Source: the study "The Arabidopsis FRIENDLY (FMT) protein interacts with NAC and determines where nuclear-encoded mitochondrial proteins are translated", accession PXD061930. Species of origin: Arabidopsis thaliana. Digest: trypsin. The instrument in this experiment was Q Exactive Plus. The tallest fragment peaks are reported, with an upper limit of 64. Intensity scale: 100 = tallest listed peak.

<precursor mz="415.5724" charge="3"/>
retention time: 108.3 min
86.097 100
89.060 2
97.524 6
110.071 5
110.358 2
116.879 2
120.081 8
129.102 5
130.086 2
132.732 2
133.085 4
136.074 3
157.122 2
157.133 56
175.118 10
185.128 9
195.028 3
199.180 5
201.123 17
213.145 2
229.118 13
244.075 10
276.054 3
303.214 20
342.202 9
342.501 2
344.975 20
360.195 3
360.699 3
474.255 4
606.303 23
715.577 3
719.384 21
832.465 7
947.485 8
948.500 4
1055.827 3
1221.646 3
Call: AIIDILGMDKR
Match confidence: 0.99
Share of listed intensity explained: 74% | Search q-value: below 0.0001 | Measured neutral mass: 1243.695 Da | Order not fixed by the main ion series: A1-I2, G7-D9
Identified fragments: 175.118 y1, 303.214 y2, 606.303 y5, 719.384 y6, 360.195 y6(2+), 832.465 y7, 947.485 y8, 474.255 y8(2+), 185.128 b2, 157.133 a2, 201.123 internal ID-CO, 229.118 internal ID, 342.202 internal IID, 86.097 imm. L/I